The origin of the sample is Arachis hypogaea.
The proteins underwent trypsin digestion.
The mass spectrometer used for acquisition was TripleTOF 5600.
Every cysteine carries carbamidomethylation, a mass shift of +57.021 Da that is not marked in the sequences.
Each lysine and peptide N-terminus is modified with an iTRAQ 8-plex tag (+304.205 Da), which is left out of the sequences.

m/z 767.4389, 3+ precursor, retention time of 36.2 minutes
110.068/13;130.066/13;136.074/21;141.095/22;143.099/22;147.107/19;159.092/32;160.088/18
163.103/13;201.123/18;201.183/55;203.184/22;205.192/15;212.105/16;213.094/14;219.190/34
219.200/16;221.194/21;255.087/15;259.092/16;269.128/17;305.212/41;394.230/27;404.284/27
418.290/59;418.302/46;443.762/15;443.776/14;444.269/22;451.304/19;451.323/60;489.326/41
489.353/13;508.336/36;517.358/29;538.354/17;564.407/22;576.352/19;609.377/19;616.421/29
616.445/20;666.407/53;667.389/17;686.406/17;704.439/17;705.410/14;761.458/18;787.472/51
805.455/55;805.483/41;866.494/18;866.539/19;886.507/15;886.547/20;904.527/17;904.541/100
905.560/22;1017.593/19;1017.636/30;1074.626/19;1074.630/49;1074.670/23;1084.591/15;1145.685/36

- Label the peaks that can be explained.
  451.323 y1 +K; 508.336 y2 +G; 609.377 y3 +T; 666.407 y4 +G; 866.539 y6 +VT; 1084.591 y8 +SM; 418.302 b1 +L; 489.326 b2 +A; 805.483 b5 +SQT; 904.541 b6 +V; 1017.636 b7 +L; 1074.630 b8 +G; 1145.685 b9 +A; 686.406 b4-H2O; 787.472 b5-H2O; 886.547 b6-H2O; 305.212 cleaved tag

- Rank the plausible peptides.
  1. LASQTVLGAASMVTGTGK [high]

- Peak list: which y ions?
  y1, y2, y3, y4, y6 and y8.

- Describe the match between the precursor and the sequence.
  Calculation gives m/z 767.4416, hence an error of -3.6 ppm.